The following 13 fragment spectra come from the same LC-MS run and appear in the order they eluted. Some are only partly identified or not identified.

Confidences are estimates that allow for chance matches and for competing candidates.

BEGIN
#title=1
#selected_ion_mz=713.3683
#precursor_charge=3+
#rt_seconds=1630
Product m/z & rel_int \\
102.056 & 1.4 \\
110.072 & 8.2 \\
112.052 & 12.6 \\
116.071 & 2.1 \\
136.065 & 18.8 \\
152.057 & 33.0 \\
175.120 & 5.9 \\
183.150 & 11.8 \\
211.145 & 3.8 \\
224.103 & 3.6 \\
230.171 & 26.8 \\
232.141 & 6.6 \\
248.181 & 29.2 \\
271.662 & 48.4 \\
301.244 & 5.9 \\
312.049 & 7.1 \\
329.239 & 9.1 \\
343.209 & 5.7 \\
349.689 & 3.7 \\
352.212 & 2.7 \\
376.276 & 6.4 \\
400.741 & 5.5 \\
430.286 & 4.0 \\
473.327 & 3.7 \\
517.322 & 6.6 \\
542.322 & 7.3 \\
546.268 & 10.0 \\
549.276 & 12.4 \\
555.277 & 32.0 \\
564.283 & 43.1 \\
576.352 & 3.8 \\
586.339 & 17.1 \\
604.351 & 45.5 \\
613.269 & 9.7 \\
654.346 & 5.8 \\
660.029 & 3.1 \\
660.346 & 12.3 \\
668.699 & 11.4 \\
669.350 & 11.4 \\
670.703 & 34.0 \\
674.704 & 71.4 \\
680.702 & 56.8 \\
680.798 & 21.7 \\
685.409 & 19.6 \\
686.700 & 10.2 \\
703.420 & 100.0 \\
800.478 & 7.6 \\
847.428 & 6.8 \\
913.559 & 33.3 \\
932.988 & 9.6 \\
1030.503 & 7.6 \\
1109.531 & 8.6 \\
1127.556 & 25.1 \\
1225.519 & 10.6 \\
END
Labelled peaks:
175.120	y1
183.150	int(PL-CO)
211.145	int(PL)
230.171	tag ion
232.141	y2
271.662	y5²⁺
301.244	a1
329.239	b1
349.689	y7-H3PO4²⁺
430.286	b2
517.322	b3
542.322	y5
564.283	y12-H3PO4²⁺
586.339	b4-H2O
604.351	b4
613.269	y12²⁺
669.350	y14-H3PO4²⁺
680.702	parent-H3PO4³⁺
685.409	b5-H2O
703.420	b5
800.478	b6
913.559	b7
1030.503	y11-H3PO4
1127.556	y12-H3PO4
1225.519	y12
Rank 1: (+229.16)-VTSSVPLPSGSTSS(+79.97)PGRGR (good, 90%); else (+229.16)-VTSSVPLPSGSTS(+79.97)SPGRGR (speculative, 5%)
Precursor mass error: +4.6 ppm | Matched intensity: 57% | Stretches of unproven order: P8-S14, P15-R17

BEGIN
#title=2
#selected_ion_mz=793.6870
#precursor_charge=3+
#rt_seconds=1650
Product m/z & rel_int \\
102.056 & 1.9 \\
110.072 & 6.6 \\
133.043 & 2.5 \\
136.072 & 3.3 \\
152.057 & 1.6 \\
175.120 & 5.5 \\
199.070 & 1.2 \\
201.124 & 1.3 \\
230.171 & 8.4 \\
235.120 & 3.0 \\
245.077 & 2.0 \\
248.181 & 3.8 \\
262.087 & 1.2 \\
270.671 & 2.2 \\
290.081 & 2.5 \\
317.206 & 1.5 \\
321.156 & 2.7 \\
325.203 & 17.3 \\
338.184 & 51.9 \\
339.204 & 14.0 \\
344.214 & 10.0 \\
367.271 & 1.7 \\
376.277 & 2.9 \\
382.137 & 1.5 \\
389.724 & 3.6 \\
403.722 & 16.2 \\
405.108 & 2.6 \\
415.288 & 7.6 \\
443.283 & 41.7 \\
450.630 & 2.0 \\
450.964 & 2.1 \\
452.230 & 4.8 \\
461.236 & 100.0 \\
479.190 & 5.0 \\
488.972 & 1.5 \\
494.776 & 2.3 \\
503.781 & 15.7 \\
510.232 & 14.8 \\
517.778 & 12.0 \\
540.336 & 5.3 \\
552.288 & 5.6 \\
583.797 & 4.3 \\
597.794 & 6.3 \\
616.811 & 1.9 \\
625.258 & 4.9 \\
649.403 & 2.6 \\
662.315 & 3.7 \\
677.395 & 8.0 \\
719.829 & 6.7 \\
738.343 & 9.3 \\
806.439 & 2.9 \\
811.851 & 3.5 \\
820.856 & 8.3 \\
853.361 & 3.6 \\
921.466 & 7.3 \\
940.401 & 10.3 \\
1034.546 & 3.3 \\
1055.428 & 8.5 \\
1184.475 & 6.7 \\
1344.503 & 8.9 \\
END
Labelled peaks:
102.056	immonium E
110.072	immonium H
175.120	y1
230.171	tag ion
235.120	int(PH)
245.077	int(ED)
321.156	y2-NH3
338.184	y2
339.204	b4²⁺
344.214	b1
382.137	int(HED)
403.722	b5²⁺
415.288	a2
443.283	b2
452.230	b6-H2O²⁺
461.236	b6²⁺
479.190	int(PHED)
510.232	y4
517.778	b7²⁺
540.336	b3
625.258	y5
649.403	a4
677.395	b4
738.343	y6
806.439	b5
921.466	b6
940.401	y8
1034.546	b7
1055.428	y9
1184.475	y10
Rank 1: [+229.1629]-NVPHEDIC[+58.0055]EDSDIDGDYR (good, 90%)

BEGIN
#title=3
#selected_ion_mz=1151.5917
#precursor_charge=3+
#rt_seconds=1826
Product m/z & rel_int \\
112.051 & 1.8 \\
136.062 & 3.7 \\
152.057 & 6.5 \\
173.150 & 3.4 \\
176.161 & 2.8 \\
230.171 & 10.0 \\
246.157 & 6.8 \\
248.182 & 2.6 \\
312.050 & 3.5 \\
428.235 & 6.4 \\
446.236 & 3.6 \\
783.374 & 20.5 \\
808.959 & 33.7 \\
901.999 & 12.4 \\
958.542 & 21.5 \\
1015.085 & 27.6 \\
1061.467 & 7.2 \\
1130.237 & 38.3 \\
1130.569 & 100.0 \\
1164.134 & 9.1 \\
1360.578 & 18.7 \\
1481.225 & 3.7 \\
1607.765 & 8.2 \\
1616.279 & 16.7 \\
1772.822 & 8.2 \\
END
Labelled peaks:
230.171	tag ion
246.157	y2
428.235	b2-CH4SO
446.236	y4
783.374	y7
1061.467	y9
1360.578	y12
1772.822	y15
Rank 1: (+229.16)-M(+15.99)DK(+229.16)EETK(+229.16)DWILPSDYDHAEAEAR (good, 90%)
Precursor mass error: +10.4 ppm | Matched intensity: 22% | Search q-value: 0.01 | Stretches of unproven order: M1-D8, W9-L11, P12-D14, Y15-D16, H17-E19, A20-E21, A22-R23

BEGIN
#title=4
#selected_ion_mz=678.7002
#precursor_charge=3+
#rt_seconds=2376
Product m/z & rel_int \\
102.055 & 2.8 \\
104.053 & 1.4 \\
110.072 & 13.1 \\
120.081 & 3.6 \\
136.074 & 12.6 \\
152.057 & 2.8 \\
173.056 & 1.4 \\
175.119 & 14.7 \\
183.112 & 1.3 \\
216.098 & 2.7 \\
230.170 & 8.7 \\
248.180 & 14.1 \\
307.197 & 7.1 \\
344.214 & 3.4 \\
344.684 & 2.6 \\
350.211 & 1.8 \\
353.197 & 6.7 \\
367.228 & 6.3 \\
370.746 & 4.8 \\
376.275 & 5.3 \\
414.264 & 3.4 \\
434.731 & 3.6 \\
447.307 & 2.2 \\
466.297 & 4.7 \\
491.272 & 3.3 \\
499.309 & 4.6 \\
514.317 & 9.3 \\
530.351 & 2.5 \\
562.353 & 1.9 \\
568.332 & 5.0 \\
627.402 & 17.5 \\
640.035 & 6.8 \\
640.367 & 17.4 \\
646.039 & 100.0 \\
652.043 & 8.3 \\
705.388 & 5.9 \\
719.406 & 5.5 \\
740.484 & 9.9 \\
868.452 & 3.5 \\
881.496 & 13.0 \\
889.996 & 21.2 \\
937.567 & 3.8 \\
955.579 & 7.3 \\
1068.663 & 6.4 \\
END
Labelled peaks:
110.072	immonium H
136.074	immonium Y
175.119	y1
216.098	int(SQ)
230.170	tag ion
344.214	b1
353.197	y6-H3PO4²⁺
434.731	y7-H3PO4²⁺
491.272	y8-H3PO4²⁺
499.309	y4
514.317	b3
568.332	y5-H3PO4
627.402	b4
646.039	parent-H3PO4³⁺
705.388	y6-H3PO4
719.406	b11-H3PO4²⁺
740.484	b5
868.452	y7-H3PO4
881.496	b14-H3PO4²⁺
937.567	b7-H2O
955.579	b7
1068.663	b8
Rank 1: (+229.16)-NVALLSQLYHS(+79.97)PARR (firm, 99%)
Precursor mass error: +0.6 ppm | Matched intensity: 68% | Stretches of unproven order: V2-A3, S6-Q7, Y9-S11, P12-R14

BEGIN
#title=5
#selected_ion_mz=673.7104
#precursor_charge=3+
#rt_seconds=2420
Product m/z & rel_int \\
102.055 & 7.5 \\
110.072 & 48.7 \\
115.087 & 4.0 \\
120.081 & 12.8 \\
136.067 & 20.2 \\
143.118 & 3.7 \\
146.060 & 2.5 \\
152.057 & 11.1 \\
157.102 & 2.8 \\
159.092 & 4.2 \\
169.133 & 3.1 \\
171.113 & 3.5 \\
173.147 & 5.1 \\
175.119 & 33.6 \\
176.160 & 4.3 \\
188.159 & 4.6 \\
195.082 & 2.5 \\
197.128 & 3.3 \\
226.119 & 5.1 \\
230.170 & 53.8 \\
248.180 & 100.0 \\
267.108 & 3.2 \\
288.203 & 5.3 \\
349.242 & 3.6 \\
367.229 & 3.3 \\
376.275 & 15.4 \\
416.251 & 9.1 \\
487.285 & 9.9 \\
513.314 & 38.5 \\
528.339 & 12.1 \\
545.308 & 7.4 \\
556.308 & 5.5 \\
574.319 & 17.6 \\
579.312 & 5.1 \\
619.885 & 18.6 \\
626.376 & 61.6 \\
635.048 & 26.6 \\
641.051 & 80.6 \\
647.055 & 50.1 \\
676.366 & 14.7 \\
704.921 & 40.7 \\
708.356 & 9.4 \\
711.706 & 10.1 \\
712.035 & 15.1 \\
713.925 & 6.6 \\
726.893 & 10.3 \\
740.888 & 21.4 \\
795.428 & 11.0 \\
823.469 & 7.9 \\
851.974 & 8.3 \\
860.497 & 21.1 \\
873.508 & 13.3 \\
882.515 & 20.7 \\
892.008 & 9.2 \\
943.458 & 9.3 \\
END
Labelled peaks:
159.092	immonium W
175.119	y1
230.170	tag ion
288.203	y2
416.251	b1
487.285	b2
513.314	y4
556.308	b3-H2O
574.319	b3
619.885	b7²⁺
641.051	parent-H3PO4³⁺
704.921	b9-H3PO4²⁺
Rank 1: (+229.16)-WASPPLK(+229.16)TS(+79.97)PQLR (good, 95%)
Precursor mass error: -1.3 ppm | Matched intensity: 34% | Stretches of unproven order: P4-K7, T8-S9, P10-Q11

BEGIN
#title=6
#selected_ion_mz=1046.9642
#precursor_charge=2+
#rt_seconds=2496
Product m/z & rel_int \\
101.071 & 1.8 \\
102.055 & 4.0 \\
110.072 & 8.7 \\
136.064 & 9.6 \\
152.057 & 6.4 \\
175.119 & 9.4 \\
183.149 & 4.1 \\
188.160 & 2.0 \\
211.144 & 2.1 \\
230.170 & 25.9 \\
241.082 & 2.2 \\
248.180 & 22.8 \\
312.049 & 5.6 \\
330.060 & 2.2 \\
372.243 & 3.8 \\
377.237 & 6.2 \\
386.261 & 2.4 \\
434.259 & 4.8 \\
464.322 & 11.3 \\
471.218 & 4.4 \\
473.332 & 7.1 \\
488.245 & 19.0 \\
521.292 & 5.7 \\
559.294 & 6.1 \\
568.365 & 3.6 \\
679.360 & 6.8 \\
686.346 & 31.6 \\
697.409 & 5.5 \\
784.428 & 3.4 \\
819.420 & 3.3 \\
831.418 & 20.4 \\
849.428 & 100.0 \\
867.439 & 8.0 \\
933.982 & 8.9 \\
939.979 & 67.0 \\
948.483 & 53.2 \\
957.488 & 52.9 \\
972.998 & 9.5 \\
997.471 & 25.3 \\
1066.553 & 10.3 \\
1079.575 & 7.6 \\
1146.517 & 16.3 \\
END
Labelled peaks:
102.055	immonium E
175.119	y1
230.170	tag ion
377.237	b1
434.259	b2
471.218	y4-NH3
488.245	y4
521.292	b3
679.360	b5
686.346	y6
849.428	b7-H3PO4
1146.517	y10
Rank 1: (+229.16)-FGSTGST(+79.97)PPVS(+79.97)PTPSER (fair, 70%); else (+229.16)-FGSTGS(+79.97)TPPVS(+79.97)PTPSER (speculative, 25%)

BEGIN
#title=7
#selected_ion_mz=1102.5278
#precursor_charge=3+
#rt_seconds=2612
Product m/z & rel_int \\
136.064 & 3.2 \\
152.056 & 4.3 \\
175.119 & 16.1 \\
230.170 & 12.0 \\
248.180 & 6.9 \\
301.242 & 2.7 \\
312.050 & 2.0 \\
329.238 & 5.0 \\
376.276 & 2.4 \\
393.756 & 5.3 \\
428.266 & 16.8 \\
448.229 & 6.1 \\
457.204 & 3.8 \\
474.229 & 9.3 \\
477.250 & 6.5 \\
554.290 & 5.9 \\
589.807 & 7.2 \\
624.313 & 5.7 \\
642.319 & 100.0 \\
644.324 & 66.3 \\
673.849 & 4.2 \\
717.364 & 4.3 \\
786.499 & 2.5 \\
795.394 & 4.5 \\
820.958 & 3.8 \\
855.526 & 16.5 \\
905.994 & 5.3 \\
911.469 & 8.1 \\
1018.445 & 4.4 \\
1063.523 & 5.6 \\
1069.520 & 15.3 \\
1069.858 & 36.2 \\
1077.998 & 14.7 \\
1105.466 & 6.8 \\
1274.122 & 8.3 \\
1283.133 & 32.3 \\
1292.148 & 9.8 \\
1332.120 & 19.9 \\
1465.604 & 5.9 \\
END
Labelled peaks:
175.119	y1
230.170	tag ion
301.242	a1
329.238	b1
393.756	b5²⁺
428.266	b6-H3PO4²⁺
457.204	y4-NH3
474.229	y4
477.250	b6²⁺
554.290	b8²⁺
589.807	b9²⁺
624.313	y6-H2O
642.319	y6
673.849	b11-H2O²⁺
717.364	b12-H2O²⁺
786.499	b5
820.958	b15-H3PO4²⁺
855.526	b6-H3PO4
911.469	b16-H2O²⁺
1018.445	y10
1069.858	parent-H3PO4³⁺
1105.466	y11
Rank 1: [+229.1629]-VTSLRS[+79.9663]PGASVSSSLTSLC[+58.0055]SSSSDPAPSDR (good, 90%)

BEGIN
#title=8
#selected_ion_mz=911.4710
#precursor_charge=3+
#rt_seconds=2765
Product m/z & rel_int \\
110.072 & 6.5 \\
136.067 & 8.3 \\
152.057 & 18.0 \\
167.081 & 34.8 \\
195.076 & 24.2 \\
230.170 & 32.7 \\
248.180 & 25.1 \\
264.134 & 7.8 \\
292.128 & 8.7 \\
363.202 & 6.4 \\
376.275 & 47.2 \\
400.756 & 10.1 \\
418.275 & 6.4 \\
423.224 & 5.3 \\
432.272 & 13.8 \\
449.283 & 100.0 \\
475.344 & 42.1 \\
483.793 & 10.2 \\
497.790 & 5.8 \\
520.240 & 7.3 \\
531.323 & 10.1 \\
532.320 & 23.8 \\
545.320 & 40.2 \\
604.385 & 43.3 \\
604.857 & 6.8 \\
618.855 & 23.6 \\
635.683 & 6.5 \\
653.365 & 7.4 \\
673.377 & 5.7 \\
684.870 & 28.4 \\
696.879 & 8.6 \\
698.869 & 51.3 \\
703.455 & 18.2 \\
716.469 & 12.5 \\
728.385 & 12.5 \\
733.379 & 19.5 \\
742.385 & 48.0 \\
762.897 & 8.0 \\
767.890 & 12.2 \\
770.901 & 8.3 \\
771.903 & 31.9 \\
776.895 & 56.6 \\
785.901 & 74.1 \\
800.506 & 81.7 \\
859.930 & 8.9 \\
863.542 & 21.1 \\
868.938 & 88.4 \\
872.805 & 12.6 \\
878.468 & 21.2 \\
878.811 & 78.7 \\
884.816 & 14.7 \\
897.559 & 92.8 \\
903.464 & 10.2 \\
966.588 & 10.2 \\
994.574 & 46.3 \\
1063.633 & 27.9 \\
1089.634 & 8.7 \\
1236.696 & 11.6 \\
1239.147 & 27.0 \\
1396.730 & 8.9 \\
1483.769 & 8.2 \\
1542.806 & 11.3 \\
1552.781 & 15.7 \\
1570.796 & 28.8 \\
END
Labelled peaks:
230.170	tag ion
376.275	y1
400.756	y5²⁺
423.224	int(PPVE)
432.272	b3²⁺
449.283	y6²⁺
475.344	y2
483.793	y7-H3PO4²⁺
532.320	y8-H3PO4²⁺
545.320	b5²⁺
604.385	y3
618.855	b6²⁺
703.455	y4
716.469	b2
800.506	y5
863.542	b3
878.811	parent-H3PO4³⁺
897.559	y6
966.588	y7-H3PO4
1063.633	y8-H3PO4
1089.634	b5
1236.696	b6
Rank 1: [+229.1629]-EK[+229.1629]FPEFC[+58.0055]SSPS[+79.9663]PPVEVK[+229.1629] (good, 90%)

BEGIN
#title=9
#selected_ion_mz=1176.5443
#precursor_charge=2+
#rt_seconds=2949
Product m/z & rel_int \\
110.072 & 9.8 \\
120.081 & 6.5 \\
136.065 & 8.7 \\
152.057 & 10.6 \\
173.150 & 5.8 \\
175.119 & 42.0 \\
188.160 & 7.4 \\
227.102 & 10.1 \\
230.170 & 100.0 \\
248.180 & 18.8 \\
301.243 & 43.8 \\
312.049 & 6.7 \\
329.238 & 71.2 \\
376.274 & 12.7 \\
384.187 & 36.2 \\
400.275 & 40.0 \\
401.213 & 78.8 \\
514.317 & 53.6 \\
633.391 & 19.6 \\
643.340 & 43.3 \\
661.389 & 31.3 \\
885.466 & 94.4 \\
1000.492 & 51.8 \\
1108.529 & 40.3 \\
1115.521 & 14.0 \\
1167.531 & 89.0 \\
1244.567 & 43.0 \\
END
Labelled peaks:
120.081	immonium F
175.119	y1
227.102	int(EP)
230.170	tag ion
301.243	a1
329.238	b1
384.187	y3-NH3
400.275	b2
401.213	y3
514.317	b3
633.391	a4
643.340	y5
661.389	b4
885.466	y7
1000.492	y8
1108.529	b8
1115.521	y9
1167.531	parent-H2O²⁺
1244.567	y10
Rank 1: (+229.16)-VANFSNMDEDDIELEPER (firm, 99%)
Precursor mass error: -2.1 ppm | Matched intensity: 92% | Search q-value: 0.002 | Stretches of unproven order: S5-D8, I12-E13, L14-E15, P16-E17

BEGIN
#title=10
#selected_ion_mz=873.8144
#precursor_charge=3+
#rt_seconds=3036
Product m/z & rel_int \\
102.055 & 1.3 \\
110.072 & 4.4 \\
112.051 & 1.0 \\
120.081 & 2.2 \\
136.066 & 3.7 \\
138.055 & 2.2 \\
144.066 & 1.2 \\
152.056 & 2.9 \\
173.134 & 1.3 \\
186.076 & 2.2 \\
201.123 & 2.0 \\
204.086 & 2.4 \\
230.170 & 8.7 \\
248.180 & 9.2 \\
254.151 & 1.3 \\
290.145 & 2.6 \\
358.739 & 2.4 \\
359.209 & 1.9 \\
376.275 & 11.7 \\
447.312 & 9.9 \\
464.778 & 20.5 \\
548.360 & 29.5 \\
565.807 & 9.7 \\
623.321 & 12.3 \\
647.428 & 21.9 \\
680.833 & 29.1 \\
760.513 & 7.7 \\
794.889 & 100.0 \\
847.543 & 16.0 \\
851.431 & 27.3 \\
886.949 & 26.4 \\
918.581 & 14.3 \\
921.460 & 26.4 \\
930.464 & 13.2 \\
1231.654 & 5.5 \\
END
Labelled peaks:
102.055	immonium E
201.123	int(SL)
230.170	tag ion
358.739	b2²⁺
359.209	b1
376.275	y1
447.312	y2
464.778	b4²⁺
548.360	y3
565.807	b6²⁺
623.321	b7²⁺
647.428	y4
680.833	b8²⁺
760.513	y5
794.889	b10²⁺
847.543	y6
851.431	b11²⁺
886.949	b12²⁺
918.581	y7
921.460	b13-H2O²⁺
930.464	b13²⁺
Rank 1: (+229.16)-EK(+229.16)PDSDDDLDIASLVTAK(+229.16) (firm, 99%)
Precursor mass error: -1.7 ppm | Matched intensity: 90% | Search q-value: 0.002 | Stretches of unproven order: P3-D4, S5-D6, L9-D10

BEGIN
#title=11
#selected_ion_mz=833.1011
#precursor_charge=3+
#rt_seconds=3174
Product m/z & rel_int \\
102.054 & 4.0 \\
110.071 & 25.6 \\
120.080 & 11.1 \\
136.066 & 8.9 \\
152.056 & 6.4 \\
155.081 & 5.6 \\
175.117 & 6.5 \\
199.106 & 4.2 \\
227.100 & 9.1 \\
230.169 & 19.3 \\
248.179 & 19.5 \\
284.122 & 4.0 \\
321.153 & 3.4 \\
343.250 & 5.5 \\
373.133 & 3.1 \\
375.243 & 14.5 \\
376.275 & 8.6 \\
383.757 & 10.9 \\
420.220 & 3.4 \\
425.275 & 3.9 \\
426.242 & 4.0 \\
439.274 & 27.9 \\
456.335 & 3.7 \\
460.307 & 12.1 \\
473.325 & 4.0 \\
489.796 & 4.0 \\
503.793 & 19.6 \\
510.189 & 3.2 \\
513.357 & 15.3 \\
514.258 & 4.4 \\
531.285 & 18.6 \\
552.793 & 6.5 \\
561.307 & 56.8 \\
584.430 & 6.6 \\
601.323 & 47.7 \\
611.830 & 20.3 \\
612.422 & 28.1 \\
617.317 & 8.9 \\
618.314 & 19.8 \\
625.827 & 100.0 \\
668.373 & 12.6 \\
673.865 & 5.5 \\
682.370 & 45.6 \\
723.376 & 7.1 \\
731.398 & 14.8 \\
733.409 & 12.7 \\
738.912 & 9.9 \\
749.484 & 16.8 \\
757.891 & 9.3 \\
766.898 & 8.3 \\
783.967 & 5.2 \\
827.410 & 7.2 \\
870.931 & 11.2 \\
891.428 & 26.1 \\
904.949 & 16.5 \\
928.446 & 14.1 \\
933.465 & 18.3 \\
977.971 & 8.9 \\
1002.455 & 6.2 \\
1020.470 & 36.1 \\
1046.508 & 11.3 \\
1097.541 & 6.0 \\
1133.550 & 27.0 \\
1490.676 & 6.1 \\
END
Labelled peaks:
102.054	immonium E
110.071	immonium H
175.117	y1
230.169	tag ion
343.250	b1
373.133	int(QED)
375.243	b5²⁺
439.274	b6²⁺
456.335	b2
503.793	b7²⁺
510.189	int(HQED)
513.357	b3
514.258	y5-NH3
531.285	y5
552.793	b8-NH3²⁺
561.307	b8²⁺
584.430	a4
612.422	b4
617.317	b9-NH3²⁺
618.314	y6
625.827	b9²⁺
682.370	b10²⁺
731.398	y7
738.912	b11²⁺
749.484	b5
827.410	parent-NH3³⁺
Rank 1: [+229.1629]-IIGVHQEDELLEC[+58.0055]LSPATSR (good, 90%)

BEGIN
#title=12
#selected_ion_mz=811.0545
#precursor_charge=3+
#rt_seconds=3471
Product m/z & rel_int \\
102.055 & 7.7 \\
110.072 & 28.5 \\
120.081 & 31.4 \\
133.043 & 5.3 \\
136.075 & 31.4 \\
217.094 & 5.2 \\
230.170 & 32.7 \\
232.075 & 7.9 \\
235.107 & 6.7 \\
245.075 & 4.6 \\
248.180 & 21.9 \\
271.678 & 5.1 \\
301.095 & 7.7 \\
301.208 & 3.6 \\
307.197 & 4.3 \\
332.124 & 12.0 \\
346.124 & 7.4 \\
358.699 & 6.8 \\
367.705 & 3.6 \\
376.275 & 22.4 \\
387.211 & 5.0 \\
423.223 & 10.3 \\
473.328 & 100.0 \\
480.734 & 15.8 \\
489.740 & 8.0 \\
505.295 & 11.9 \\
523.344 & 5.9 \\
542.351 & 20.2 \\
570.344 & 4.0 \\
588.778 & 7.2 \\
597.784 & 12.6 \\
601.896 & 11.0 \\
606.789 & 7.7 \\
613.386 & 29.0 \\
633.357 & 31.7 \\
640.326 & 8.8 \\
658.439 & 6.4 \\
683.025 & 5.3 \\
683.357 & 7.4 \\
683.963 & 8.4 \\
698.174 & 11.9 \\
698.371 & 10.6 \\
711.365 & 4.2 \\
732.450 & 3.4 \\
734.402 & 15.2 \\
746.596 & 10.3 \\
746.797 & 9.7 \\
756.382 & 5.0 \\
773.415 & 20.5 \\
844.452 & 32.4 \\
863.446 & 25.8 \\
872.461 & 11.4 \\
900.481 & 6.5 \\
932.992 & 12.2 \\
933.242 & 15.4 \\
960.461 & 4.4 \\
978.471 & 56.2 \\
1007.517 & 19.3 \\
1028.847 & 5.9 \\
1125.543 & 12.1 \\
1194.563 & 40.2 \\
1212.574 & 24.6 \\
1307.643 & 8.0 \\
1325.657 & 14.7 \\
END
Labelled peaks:
102.055	immonium E
120.081	immonium F
136.075	immonium Y
230.170	tag ion
235.107	int(FS)
245.075	int(ED)
271.678	y3-H3PO4²⁺
301.208	b1
307.197	y4-H3PO4²⁺
346.124	int(TED)
376.275	y1
423.223	y6-H3PO4²⁺
473.328	y2
505.295	b3
542.351	y3-H3PO4
613.386	y4-H3PO4
633.357	b4
640.326	y3
711.365	y4
734.402	b5
863.446	b6
960.461	b7-H2O
978.471	b7
1125.543	b8
1194.563	b9-H2O
1212.574	b9
1307.643	b10-H2O
1325.657	b10
Rank 1: [+229.1629]-AGFQTEDFSLYAC[+58.0055]AS[+79.9663]PK[+229.1629] (good, 90%)

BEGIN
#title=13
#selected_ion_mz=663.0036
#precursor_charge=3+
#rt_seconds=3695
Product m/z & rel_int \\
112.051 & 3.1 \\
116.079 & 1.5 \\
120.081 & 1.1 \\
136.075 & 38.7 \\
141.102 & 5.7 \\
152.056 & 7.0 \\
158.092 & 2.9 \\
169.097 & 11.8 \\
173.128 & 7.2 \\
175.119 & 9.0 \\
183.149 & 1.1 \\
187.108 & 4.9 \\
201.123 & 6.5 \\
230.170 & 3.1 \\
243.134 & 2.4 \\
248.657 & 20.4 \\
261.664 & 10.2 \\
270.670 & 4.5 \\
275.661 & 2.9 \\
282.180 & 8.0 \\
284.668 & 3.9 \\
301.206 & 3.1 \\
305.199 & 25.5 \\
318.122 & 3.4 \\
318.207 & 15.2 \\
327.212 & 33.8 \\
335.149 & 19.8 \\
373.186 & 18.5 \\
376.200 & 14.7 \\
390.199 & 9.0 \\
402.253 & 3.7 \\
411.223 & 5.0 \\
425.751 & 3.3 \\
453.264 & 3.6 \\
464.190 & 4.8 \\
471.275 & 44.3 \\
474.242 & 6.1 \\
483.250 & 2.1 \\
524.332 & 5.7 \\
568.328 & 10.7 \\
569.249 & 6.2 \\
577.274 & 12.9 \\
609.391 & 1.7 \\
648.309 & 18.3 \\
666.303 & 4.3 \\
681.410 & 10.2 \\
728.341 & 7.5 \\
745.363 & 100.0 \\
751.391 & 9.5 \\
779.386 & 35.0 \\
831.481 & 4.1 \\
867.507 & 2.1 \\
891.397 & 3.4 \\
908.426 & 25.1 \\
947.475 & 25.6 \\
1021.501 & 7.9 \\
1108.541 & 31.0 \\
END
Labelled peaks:
136.075	immonium Y
158.092	y1-NH3
175.119	y1
230.170	tag ion
282.180	int(PAL)
301.206	b1
318.122	y2-H2O
402.253	b2
411.223	int(PALE)
471.275	b3-H3PO4
568.328	b4-H3PO4
569.249	b3
666.303	b4
681.410	b5-H3PO4
728.341	y6-H2O
751.391	a5
779.386	b5
867.507	b7-H3PO4
891.397	y7-H2O
947.475	b7-H2O
Rank 1: [+229.1629]-ATS[+79.9663]PLVSLYPALEC[+58.0055]R (good, 90%)

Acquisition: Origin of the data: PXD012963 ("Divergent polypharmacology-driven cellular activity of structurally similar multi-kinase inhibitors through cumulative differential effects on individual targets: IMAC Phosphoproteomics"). Organism(s): Homo sapiens. The study compares two structurally related multi-kinase inhibitors, foretinib and cabozantinib, in lung cancer cells to explain their different anticancer activity. This dataset holds IMAC phosphoproteomics of H1155 cells treated with either drug or DMSO in duplicate, with all six samples combined in one TMT 6-plex pool and split into fractions. Sample conditions: strain: NCI-H1155; material: cells; health: lung cancer cell line; dose: 1 µM; time: 3 h; extract: IMAC phosphopeptide enrichment; tmt channels: DMSO vehicle, foretinib, cabozantinib (duplicates each). Proteins were subjected to digestion with trypsin. MS used: Q Exactive.